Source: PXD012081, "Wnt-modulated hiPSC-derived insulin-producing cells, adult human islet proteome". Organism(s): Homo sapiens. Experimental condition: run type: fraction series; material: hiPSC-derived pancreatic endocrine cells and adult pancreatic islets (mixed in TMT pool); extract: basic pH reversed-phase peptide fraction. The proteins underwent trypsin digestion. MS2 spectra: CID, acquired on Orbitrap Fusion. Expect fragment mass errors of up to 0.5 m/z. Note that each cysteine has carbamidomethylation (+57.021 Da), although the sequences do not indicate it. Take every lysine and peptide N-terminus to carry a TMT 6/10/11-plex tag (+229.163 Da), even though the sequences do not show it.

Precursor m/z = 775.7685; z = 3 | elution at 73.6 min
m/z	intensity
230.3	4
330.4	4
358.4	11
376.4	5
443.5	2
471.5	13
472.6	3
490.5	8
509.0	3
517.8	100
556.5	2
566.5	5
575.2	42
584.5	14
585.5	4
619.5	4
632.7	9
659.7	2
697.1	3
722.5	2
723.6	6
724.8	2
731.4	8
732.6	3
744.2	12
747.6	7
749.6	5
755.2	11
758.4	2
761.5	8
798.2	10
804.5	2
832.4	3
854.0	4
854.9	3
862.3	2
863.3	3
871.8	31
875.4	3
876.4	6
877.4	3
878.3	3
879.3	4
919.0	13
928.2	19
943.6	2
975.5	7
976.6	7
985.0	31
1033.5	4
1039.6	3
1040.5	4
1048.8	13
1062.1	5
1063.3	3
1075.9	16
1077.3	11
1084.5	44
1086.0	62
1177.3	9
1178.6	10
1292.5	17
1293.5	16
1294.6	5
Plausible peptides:
#1 QLIFTTEDN(deam)GKENK | 0.98
Calculated mass: 2324.2832 Da; Precursor mass error: +0.2 ppm; Matched intensity: 56%; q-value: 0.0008; Precursor neutral mass: 2324.284 Da
Peak assignments:
230.3	4	unknown
330.4	4	a1+
358.4	11	b1+ or y1-H2O+
376.4	5	y1+
443.5	2	a2+
471.5	13	b2+
472.6	3	b2+ 13C
490.5	8	y2+
509.0	3	unknown
517.8	100	y5++
556.5	2	a3+
566.5	5	b3-H2O+
575.2	42	y6++
584.5	14	b3+
585.5	4	b3+ 13C
619.5	4	y3+
632.7	9	y7++
659.7	2	unknown
697.1	3	y8++
722.5	2	unknown
723.6	6	unknown
724.8	2	unknown
731.4	8	b4+
732.6	3	b4+ 13C
744.2	12	unknown
747.6	7	y9++
749.6	5	unknown
755.2	11	unknown
758.4	2	unknown
761.5	8	unknown
798.2	10	y10++
804.5	2	unknown
832.4	3	unknown
854.0	4	b11++
854.9	3	unknown
862.3	2	unknown
863.3	3	unknown
871.8	31	y11++
875.4	3	unknown
876.4	6	unknown
877.4	3	unknown
878.3	3	unknown
879.3	4	unknown
919.0	13	unknown
928.2	19	y12++
943.6	2	unknown
975.5	7	unknown
976.6	7	y4+
985.0	31	y13++
1033.5	4	unknown
1039.6	3	unknown
1040.5	4	unknown
1048.8	13	unknown
1062.1	5	unknown
1063.3	3	unknown
1075.9	16	unknown
1077.3	11	unknown
1084.5	44	unknown
1086.0	62	unknown
1177.3	9	unknown
1178.6	10	unknown
1292.5	17	b9+
1293.5	16	b9+ 13C
1294.6	5	unknown